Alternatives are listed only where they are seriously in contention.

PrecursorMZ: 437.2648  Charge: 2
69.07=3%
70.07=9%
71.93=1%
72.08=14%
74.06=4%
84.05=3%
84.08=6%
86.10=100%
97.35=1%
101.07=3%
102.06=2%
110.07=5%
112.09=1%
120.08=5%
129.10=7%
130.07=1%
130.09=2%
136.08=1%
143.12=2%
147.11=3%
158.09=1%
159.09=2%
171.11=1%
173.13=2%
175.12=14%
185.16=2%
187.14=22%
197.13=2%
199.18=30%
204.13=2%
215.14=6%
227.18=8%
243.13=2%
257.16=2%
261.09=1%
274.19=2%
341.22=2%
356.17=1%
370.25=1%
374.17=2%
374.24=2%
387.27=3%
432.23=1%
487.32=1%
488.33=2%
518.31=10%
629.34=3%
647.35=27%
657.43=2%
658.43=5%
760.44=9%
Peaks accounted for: 72.08 imm. V | 84.05 imm. E-H2O | 86.10 imm. L/I | 102.06 imm. E | 112.09 imm. R-NH3 | 158.09 y(1)-NH3 | 175.12 y(1) | 199.18 a(2) | 215.14 int(LE-CO) | 227.18 b(2) | 243.13 int(LE) | 257.16 y(2)-NH3 | 261.09 int(EM) | 274.19 y(2) | 356.17 int(LEM-H2O) | 370.25 y(3)-NH3 | 374.17 int(LEM) | 387.27 y(3) | 518.31 y(4) | 629.34 y(5)-H2O | 647.35 y(5) | 760.44 y(6)
Best candidate: ILEMLVR [0.99]
Modified residues: none
Theoretical neutral mass: 872.5154 Da
Intensity explained: 70%

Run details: Sample: Moorella thermoacetica ATCC 39073. The study asks how sporulation temperature affects the structure and protein composition of Moorella thermoacetica spores. Spores were produced at the optimal (55 °C) or low-limit (45 °C) temperature, and total spore protein extracts were compared by label-free shotgun proteomics on three biological replicates per temperature. Experimental condition: strain: ATCC 39073; material: spores; treatment: sporulation at 55 °C; medium: meat liver agar; extract: total spore protein extract. The digest was prepared with trypsin. Data were collected with HCD fragmentation on Exactive Plus.